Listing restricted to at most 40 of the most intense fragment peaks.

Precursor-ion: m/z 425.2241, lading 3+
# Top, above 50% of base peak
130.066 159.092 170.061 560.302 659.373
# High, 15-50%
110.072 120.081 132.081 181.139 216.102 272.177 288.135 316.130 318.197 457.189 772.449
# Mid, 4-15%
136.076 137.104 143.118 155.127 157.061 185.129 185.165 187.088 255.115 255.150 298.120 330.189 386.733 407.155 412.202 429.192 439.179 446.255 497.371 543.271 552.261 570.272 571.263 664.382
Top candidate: WEWLVNQHR[+6.0201] (confidence 0.99)
Modified residues: a heavy SILAC label on R9 | Chemical formula: C53[13C]6H82N18O14 | Calculated mass: 1272.6459 Da | Error: +3.6 ppm | Matched intensity: 53% | Backbone bonds with an ion: 7 of 8 | Source protein: Splicing factor 3B subunit 5 (SF3B5, Q9BWJ5) | Precursor neutral mass: 1272.650 Da | Stretches of unproven order: W1-E2
Peak identities: y(1) = 181.139 | y(2) = 318.197 | y(3) = 446.255 | y(4) = 560.302 | y(5) = 659.373 | y(5)++ = 330.189 | y(6) = 772.449 | y(6)++ = 386.733 | b(2) = 316.130 | y(4)-NH3 = 543.271 | b(2)-H2O = 298.120 | a(2) = 288.135 | imm. H = 110.072 | imm. W = 159.092

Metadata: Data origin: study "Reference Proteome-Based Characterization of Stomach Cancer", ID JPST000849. Source species: Homo sapiens. Sample conditions: strain: SNU-16; material: cells; health: stomach cancer; fraction: fraction 6. The sample was digested using trypsin. Acquisition details: instrument Q Exactive, fragmentation HCD.